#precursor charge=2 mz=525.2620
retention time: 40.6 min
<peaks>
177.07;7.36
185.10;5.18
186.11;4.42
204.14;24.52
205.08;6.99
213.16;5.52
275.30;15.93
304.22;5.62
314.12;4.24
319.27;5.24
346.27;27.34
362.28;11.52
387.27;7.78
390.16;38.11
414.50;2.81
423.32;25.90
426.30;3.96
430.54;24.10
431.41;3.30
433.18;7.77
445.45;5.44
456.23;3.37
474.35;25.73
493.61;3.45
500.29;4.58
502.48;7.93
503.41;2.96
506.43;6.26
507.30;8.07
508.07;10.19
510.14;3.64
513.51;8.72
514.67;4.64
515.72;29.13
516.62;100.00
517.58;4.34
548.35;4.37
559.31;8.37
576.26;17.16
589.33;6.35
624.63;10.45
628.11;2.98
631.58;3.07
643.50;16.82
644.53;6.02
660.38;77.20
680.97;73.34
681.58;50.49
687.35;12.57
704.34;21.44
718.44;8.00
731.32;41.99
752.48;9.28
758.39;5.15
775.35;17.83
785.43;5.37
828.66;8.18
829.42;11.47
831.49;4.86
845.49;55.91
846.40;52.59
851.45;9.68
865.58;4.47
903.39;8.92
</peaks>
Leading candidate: GFNAWQAAGK (99%)
Mods: none
Calculated monoisotopic mass: 1048.5090 Da
Cleavages seen: 8 of 9
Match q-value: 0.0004
Observed mass: 1048.509 Da
Assigned peaks:
m/z 516.62: precursor-18(2+)
m/z 660.38: y6
m/z 845.49: y8
m/z 731.32: y7
m/z 390.16: b4
m/z 346.27: y4
m/z 423.32: y8(2+)
m/z 474.35: y5
m/z 204.14: y2
m/z 704.34: b6
m/z 775.35: b7
m/z 576.26: b5
m/z 275.30: y3
m/z 687.35: b6-17
m/z 362.28: a4
m/z 829.42: b8-17
m/z 903.39: b9
m/z 559.31: b5-17
m/z 177.07: a2
m/z 205.08: b2
m/z 319.27: b3
m/z 758.39: b7-17
m/z 456.23: y5-18

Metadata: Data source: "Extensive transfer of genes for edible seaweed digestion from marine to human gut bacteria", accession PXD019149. The specimen is from Bacteroides thetaiotaomicron. Sample details: strain: 3731. Peptides were generated by digestion with trypsin. The instrument was LTQ Orbitrap Classic, and the fragmentation method was CID. Low-resolution MS/MS; allow 0.5 m/z on fragment masses.